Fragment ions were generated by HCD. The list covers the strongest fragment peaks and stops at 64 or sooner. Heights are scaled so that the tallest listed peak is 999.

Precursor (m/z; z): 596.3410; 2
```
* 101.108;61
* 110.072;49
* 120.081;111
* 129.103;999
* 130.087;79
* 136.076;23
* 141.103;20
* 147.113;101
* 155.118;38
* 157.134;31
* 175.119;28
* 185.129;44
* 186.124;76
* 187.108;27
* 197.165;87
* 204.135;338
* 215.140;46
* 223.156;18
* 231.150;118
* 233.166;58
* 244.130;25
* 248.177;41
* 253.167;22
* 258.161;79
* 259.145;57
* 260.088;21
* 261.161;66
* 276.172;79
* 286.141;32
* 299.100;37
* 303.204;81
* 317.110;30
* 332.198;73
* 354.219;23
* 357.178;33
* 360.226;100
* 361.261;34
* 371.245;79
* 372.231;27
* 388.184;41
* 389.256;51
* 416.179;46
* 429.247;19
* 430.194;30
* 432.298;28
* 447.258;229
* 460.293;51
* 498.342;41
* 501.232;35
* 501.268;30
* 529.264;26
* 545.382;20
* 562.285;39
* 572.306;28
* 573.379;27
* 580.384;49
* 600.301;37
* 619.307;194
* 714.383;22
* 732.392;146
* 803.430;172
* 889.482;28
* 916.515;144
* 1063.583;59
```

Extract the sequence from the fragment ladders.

Precursor neutral mass is 1190.667 Da (m/z 596.3410, charge state 2+).

For the y series, read from the C-terminus and start from water plus a proton (19.018):
y1 147.113: +128.095 = K
y2 204.135: +57.022 = G
y3 303.204: +99.069 = V
y4 360.226: +57.022 = G
y5 447.258: +87.032 = S
y6 562.285: +115.027 = D
y7 619.307: +57.022 = G
y8 732.392: +113.085 = L/I
y9 803.430: +71.038 = A
y10 916.515: +113.085 = L/I
y11 1063.583: +147.068 = F
Subtracting the last y ion from MH+: 128.09 = K

In the b series, reading runs from the N-terminus and begins at a proton (1.007):
b2 276.172: +275.165 = perhaps F + K (order unknown)
b3 389.256: +113.084 = L/I
b4 460.293: +71.037 = A
b5 573.379: +113.086 = L/I
b ion 889.482: +316.103 = an unresolved gap
Between the last b ion and the whole peptide (MH+ - H2O): 284.18 = perhaps K + R (order unknown)

The peptide comes out as KFLALGDSGVGK, calculated mass 1190.666 Da. Caveat: nothing in these steps tells L from I.

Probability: 99%
Assigned peaks: 147.113 y(1) | 204.135 y(2) | 303.204 y(3) | 360.226 y(4) | 447.258 y(5) | 562.285 y(6) | 619.307 y(7) | 732.392 y(8) | 803.430 y(9) | 916.515 y(10) | 1063.583 y(11) | 276.172 b(2) | 389.256 b(3) | 460.293 b(4) | 573.379 b(5) | 889.482 b(9) | 129.103 y(1)-H2O | 130.087 y(1)-NH3 | 186.124 y(2)-H2O | 187.108 y(2)-NH3 | 429.247 y(5)-H2O | 714.383 y(8)-H2O | 258.161 b(2)-H2O | 259.145 b(2)-NH3 | 371.245 b(3)-H2O | 372.231 b(3)-NH3 | 101.108 a(1) | 248.177 a(2) | 361.261 a(3) | 432.298 a(4) | 545.382 a(5) | 157.134 int(LA-CO) | 185.129 int(LA) | 233.166 int(FL-CO) | 244.130 int(SGV) | 260.088 int(GDS) | 261.161 int(FL) | 286.141 int(LGD) | 317.110 int(GDSG) | 332.198 int(FLA) | 357.178 int(ALGD) | 120.081 imm F